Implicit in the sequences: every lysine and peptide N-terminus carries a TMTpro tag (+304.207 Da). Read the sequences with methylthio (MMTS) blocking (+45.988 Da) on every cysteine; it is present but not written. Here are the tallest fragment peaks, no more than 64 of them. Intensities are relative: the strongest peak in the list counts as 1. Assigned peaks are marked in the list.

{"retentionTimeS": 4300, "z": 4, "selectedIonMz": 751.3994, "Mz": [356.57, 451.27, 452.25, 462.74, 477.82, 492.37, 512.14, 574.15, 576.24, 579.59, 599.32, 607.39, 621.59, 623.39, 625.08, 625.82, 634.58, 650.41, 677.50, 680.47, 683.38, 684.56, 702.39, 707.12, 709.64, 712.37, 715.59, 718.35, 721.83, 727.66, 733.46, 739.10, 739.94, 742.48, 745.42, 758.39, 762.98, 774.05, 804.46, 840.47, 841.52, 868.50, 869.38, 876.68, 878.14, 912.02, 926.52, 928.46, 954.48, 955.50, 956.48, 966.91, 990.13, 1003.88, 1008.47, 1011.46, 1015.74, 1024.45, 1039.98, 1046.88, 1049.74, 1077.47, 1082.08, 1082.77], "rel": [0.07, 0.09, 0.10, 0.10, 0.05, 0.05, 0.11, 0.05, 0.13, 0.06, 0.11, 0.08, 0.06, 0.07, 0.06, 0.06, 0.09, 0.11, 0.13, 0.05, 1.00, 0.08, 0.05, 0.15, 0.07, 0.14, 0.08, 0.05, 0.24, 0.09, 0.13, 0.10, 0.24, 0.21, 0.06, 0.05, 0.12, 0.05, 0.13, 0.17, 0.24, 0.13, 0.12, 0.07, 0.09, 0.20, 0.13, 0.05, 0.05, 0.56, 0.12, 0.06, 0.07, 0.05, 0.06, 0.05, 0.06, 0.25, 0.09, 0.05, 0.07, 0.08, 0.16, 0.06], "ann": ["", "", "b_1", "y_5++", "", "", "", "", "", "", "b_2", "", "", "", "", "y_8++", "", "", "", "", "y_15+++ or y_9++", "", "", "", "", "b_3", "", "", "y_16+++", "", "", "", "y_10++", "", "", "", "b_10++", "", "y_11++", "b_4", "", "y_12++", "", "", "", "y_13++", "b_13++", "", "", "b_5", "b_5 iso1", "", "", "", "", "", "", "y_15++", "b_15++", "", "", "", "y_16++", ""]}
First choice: FFLQDPQSQELDVQVKDDSR
Match confidence: almost certain, 99%
Modified residues: only the fixed ones | Monoisotopic mass: 3001.5642 Da | Precursor mass error: +1.4 ppm | Share of listed intensity explained: 52% | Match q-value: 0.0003 | Protein match: Extended synaptotagmin-1 (ESYT1, Q9BSJ8) | Protein's organism: Homo sapiens | Precursor neutral mass: 3001.568 Da

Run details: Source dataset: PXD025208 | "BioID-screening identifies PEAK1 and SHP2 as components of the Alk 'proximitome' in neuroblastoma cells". The sample derives from Homo sapiens. Sample details: strain: neuroblastoma cell line expressing inducible ALK-BirA*; material: cells; extract: streptavidin pull-down of biotinylated proteins. Digestion was done with trypsin. Mass spectrometer Orbitrap Fusion Lumos, fragmentation CID. Fragment masses are of low resolution, good to about 0.5 m/z.